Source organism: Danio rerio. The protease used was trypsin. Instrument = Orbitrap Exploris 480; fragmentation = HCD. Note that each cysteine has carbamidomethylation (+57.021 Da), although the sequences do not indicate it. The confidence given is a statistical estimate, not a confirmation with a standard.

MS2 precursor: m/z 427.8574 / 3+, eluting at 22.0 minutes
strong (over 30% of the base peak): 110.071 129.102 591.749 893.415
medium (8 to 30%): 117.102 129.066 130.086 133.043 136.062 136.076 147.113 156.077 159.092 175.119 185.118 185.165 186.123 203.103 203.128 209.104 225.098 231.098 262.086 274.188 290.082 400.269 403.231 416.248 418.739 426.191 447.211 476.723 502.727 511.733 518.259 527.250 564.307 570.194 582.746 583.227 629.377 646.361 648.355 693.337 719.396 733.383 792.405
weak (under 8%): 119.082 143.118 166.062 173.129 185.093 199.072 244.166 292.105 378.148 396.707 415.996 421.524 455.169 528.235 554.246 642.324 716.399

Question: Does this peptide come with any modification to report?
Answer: No, nothing to report.

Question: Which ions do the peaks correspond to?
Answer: 133.043 [C(cam) immonium], 175.119 [y1], 274.188 [y2], 403.231 [y3], 447.211 [y7^2], 502.727 [y8-H2O^2], 511.733 [y8^2], 518.259 [y4], 582.746 [y9-H2O^2], 591.749 [y9^2], 733.383 [y6], 893.415 [y7]

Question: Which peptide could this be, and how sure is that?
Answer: VCECSKDEVR
Estimated probability: 0.99
Alternatives: n/a

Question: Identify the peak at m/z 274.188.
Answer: m/z 274.188 is due to y2, that is, the last 2 residues (VR), charge 1+.

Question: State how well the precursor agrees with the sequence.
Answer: The theoretical value, m/z 427.8569, yields a relative error of +1.1 ppm.

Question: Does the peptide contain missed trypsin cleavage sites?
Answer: 1 found, after K6.

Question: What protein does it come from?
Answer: Integrin beta (itgb1b, Q3YAA0), residues 496 to 505.